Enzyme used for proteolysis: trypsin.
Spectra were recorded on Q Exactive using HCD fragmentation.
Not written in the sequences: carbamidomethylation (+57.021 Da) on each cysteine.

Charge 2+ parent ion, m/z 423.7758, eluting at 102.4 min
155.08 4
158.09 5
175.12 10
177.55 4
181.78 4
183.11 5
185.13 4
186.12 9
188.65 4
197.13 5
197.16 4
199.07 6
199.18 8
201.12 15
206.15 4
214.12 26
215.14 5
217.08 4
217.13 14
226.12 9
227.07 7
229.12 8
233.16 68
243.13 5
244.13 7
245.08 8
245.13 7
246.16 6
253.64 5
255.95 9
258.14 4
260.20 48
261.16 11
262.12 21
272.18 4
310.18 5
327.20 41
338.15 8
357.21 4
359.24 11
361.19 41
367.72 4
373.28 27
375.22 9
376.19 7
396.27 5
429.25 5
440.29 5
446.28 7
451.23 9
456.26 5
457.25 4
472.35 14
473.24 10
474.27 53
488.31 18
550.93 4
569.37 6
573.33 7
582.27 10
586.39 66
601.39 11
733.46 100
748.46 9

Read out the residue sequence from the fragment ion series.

The neutral mass calculated from the precursor m/z 423.7758 and charge 2+ is 845.537 Da.

For the y series, read from the C-terminus and start from water plus a proton (19.018):
y2 260.20: +241.18 = tentatively K + L/I, order unknown
y3 373.28: +113.08 = L/I
y4 472.35: +99.07 = V
y5 586.39: +114.04 = N
y6 733.46: +147.07 = F
Gap between the last y ion and the whole peptide (MH+): 113.08 = L/I

In the b series, reading runs from the N-terminus and begins at a proton (1.007):
b2 261.16: +260.15 = tentatively F + L/I, order unknown
b4 474.27: +213.11 = tentatively G + R, or N + V, order unknown
From the end of the b ladder to the whole peptide (MH+, less water): 354.26 = residues not identified by this step

These singly charged ions give only part of the sequence: LFNVL[241.18]. I and L are not distinguished.

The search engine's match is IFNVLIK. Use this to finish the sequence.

IK weighs 241.179, for the gap of 241.18.
Calculated mass 845.537 Da; observed 845.537 Da.

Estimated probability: 98%
Assignments: y6 (733.46), a2 (233.16), y5 (586.39), b4 (474.27), y2 (260.20), FNV internal (361.19), NVL internal (327.20), y3 (373.28), NV internal (214.12), FN internal (262.12), y4 (472.35), b2 (261.16), NV-CO internal (186.12), a4 (446.28), y5-NH3 (569.37), b4-H2O (456.26), NVLI internal (440.29), b4-NH3 (457.25)